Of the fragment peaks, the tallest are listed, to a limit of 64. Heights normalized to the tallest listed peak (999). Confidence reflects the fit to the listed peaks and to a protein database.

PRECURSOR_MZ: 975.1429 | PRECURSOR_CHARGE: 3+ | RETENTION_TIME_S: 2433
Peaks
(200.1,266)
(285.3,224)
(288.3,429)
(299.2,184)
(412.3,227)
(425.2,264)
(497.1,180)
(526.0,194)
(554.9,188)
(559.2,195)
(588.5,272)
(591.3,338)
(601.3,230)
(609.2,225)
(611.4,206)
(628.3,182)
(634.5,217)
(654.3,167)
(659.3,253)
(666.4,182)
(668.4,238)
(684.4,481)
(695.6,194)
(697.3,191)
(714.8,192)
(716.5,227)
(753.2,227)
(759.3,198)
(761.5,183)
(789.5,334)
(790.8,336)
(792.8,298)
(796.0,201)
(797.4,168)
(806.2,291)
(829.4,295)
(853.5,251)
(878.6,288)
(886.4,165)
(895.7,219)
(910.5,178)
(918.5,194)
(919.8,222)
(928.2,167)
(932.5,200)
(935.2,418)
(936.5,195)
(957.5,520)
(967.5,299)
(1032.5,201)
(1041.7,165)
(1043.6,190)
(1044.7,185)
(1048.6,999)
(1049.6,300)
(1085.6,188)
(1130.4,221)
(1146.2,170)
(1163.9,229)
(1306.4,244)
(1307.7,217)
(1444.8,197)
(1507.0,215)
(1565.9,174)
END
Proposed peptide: AAGIVADDINTMADFEQLPFTDKGDLR, probability 0.90
Calculated mass: 2922.4069 Da
Share of listed intensity explained: 19%
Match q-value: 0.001
Precursor neutral mass: 2922.407 Da
Fragment annotation:
- 288.3: y2
- 588.5: y5
- 1048.6: y9
- 1565.9: y13
- 1163.9: y20^2
- 1306.4: y23^2
- 928.2: y25^3
- 200.1: b3
- 412.3: b5

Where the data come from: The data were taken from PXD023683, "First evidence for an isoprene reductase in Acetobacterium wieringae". enzyme=trypsin. Mass spectrometer: Orbitrap Fusion Lumos. Fragmentation method: HCD. Expect fragment mass errors of up to 0.5 m/z.